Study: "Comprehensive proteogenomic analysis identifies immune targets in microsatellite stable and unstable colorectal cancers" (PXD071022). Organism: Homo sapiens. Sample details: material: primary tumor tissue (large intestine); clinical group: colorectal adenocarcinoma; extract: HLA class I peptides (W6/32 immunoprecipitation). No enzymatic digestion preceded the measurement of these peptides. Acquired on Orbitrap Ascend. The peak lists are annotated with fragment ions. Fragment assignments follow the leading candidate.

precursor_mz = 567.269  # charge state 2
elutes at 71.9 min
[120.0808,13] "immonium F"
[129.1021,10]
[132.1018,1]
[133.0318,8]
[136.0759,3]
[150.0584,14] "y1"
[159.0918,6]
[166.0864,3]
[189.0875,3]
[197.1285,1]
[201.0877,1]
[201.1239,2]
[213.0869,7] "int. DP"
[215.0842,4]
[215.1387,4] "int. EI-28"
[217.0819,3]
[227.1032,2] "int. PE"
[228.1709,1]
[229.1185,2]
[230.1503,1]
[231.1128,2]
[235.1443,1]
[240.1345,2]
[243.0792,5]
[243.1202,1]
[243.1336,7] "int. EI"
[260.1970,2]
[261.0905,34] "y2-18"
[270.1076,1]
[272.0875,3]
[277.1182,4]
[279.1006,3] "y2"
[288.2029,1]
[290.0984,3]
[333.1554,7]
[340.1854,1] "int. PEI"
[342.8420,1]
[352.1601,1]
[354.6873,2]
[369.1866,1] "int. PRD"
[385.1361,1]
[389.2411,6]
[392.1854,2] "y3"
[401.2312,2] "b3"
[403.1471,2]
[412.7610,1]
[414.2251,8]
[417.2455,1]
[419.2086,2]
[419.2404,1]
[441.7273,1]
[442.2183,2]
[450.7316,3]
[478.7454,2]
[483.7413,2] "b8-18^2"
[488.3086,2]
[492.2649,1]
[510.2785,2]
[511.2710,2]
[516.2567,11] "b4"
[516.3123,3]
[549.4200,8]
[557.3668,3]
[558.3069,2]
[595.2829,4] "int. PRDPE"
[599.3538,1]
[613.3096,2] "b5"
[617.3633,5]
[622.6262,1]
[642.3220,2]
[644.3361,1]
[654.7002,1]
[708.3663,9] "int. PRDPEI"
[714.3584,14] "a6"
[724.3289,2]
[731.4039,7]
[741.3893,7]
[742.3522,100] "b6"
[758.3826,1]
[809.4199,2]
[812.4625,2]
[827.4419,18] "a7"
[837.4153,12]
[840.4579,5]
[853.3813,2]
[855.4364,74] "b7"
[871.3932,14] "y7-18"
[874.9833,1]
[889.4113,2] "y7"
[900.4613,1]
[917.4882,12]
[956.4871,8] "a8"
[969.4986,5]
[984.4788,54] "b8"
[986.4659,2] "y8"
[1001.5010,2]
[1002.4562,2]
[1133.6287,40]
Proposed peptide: FPRDPEIEM - firm
Formula: C50H76N12O16S; Monoisotopic mass: 1132.5223 Da; Backbone bonds with an ion: 8 of 8; From protein: Vascular cell adhesion protein 1 (VCAM1, P19320); Precursor neutral mass: 1132.523 Da